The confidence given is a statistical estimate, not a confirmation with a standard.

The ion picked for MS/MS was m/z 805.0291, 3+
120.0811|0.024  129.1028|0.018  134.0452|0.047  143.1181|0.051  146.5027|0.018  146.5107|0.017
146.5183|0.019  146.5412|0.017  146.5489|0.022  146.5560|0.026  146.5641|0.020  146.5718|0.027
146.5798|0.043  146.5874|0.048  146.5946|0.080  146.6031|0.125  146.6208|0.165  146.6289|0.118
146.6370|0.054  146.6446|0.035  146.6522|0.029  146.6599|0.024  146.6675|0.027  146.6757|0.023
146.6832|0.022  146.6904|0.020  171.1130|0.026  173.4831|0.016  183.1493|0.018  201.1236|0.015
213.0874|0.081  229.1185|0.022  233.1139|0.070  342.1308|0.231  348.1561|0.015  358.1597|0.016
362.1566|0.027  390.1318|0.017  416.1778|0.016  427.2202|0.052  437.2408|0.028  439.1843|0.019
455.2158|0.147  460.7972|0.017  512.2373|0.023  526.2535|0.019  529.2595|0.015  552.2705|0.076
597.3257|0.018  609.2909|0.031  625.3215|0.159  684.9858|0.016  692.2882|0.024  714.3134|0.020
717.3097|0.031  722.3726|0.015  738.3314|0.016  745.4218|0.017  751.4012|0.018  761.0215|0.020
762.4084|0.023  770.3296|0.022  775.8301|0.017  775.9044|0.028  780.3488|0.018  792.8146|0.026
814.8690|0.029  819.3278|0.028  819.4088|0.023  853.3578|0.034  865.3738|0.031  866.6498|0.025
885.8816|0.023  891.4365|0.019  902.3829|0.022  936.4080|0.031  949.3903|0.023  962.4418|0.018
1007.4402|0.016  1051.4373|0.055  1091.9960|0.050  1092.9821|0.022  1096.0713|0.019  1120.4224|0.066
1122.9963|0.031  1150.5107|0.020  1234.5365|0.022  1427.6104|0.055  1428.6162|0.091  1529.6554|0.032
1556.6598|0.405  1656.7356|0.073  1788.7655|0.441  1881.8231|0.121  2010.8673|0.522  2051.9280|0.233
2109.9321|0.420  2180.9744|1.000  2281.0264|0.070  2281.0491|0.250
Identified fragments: {"y1": 134.0452, "y2": 233.1139, "y3": 362.1566, "y7": 865.3738, "y8": 936.4080, "y9": 1051.4373, "y16": 1788.7655, "b2": 171.1130, "b5": 512.2373, "b6": 625.3215, "b7": 722.3726, "b19": 2051.9280, "b20": 2180.9744, "y16-H2O++": 885.8816, "y18-NH3++": 1007.4402, "a2": 143.1181, "a6": 597.3257, "int(PDE)": 342.1308, "int(DEI)": 358.1597, "int(MEE)": 390.1318, "int(EIPP)": 437.2408, "int(PDEI)": 455.2158, "int(PDEIP)": 552.2705, "int(PPLEGD)": 609.2909}
Best candidate: AVPDEIPPLEGDEDASRMEEVD - 99%
PTMs: none
Formula: C100H157N25O42S
Precursor error: +0.7 ppm
Cleavages seen: 10 of 21
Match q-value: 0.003
Precursor neutral mass: 2412.065 Da
Residues whose order the peaks leave open: A1-V2, P3-E5, P8-E13, S16-E19

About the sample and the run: Sample organism: Homo sapiens. Sample details: run type: fraction series; strain: SK-N-MC expressing HLA-A*02:01; material: cells; health: Ewing sarcoma; treatment: untreated; extract: HLA class I peptides (bb7.2 immunoprecipitation); fraction: 2. The samples were not digested with a protease. The instrument in this experiment was Orbitrap Fusion.